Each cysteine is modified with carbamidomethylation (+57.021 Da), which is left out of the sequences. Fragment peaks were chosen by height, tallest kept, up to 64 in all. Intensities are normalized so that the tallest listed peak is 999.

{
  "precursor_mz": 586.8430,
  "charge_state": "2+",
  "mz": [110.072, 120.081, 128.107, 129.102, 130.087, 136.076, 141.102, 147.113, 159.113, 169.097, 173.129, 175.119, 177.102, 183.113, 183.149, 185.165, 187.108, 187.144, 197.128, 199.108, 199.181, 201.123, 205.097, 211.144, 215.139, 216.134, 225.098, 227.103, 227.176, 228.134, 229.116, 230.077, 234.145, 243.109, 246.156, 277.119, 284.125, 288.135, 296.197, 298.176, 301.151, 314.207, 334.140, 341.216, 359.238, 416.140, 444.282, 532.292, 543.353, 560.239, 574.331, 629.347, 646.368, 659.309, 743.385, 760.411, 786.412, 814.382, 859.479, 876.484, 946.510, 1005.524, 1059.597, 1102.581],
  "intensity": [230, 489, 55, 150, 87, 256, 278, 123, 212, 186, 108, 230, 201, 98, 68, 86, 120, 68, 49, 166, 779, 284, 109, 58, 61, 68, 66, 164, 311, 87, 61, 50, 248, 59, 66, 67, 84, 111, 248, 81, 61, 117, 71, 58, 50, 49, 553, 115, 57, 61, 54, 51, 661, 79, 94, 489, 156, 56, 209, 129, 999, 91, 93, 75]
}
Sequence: LLSVNPW[Trp->Kynurenin]LAR - good, 90%
Mods: oxidation to kynurenine on W7; Theoretical neutral mass: 1171.6713 Da; Precursor error: +0.1 ppm; Backbone bonds with an ion: 8 of 9; Precursor neutral mass: 1171.671 Da; Stretches of unproven order: P6-W7
Peaks accounted for: y8 946.510, a2 199.181, y5 646.368, y6 760.411, b2 227.176, internal-LS 201.123, b3-H2O 296.197, y1 175.119, internal-SV-CO 159.113, y7 859.479, internal-SV-H2O 169.097, internal-SV 187.108, b3 314.207, y4-NH3 532.292, internal-PW[Trp->Kynurenin] 288.135, internal-LS-CO 173.129, internal-LS-H2O 183.113, y6-NH3 743.385, y9 1059.597, y2 246.156, internal-SVN 301.151, y5-NH3 629.347, y3 359.238

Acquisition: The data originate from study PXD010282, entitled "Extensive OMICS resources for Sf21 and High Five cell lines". Organisms in this study: Spodoptera frugiperda and Trichoplusia ni. Experimental condition: strain: Sf21; material: cells; extract: tryptic peptides, high pH reversed-phase prefractionated; method: MaxQuant Andromeda peak list, HCD FTMS. Enzyme: trypsin. Multiply charged fragments may be listed at their singly charged m/z, since the data were charge-deconvoluted.